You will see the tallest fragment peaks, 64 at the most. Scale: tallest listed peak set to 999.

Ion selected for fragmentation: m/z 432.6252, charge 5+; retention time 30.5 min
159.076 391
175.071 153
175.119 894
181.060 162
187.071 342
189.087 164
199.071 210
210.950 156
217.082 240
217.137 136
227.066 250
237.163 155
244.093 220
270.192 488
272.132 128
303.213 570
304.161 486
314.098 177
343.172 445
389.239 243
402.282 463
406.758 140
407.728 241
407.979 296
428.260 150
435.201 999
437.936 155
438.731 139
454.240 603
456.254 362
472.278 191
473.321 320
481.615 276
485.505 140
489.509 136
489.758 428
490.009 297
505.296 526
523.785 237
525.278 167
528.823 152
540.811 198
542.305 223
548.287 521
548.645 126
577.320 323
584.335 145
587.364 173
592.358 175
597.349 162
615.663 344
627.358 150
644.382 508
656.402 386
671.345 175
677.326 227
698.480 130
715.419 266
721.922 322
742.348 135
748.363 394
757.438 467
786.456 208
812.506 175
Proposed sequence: ADQDSEAMKRLQAAGNAVKR
Assignment confidence: 0.99
Chemical formula: C87H151N31O31S; Matched intensity: 48%; Bonds covered: 15 of 19; Organism: Homo sapiens; Precursor neutral mass: 2158.090 Da; Residues the ladder does not order: A1-D2, S5-E6, R10-Q12
Peak annotations:
159.076 391 a2
175.071 153 unassigned
175.119 894 y1
181.060 162 unassigned
187.071 342 b2
189.087 164 int(SE-CO)
199.071 210 int(SE-H2O)
210.950 156 unassigned
217.082 240 int(SE)
217.137 136 unassigned
227.066 250 unassigned
237.163 155 y4 2+
244.093 220 int(DQ)
270.192 488 int(RL)
272.132 128 unassigned
303.213 570 y2
304.161 486 unassigned
314.098 177 unassigned
343.172 445 unassigned
389.239 243 unassigned
402.282 463 y3
406.758 140 unassigned
407.728 241 unassigned
407.979 296 unassigned
428.260 150 unassigned
435.201 999 unassigned
437.936 155 y12 3+
438.731 139 unassigned
454.240 603 unassigned
456.254 362 unassigned
472.278 191 unassigned
473.321 320 y4
481.615 276 y13 3+
485.505 140 unassigned
489.509 136 unassigned
489.758 428 unassigned
490.009 297 unassigned
505.296 526 y14 3+
523.785 237 unassigned
525.278 167 unassigned
528.823 152 unassigned
540.811 198 unassigned
542.305 223 unassigned
548.287 521 unassigned
548.645 126 unassigned
577.320 323 y16 3+
584.335 145 unassigned
587.364 173 y5
592.358 175 y11 2+
597.349 162 unassigned
615.663 344 y17 3+
627.358 150 y6-NH3
644.382 508 y6
656.402 386 y12 2+
671.345 175 unassigned
677.326 227 unassigned
698.480 130 unassigned
715.419 266 y7
721.922 322 y13 2+
742.348 135 unassigned
748.363 394 unassigned
757.438 467 y14 2+
786.456 208 y8
812.506 175 unassigned

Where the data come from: Organism: Homo sapiens. The sample: clinical group: rheumatoid arthritis; material: CD14+ monocytes; method: LC-MS/MS Q Exactive. Protease used: trypsin. Fragmentation by HCD.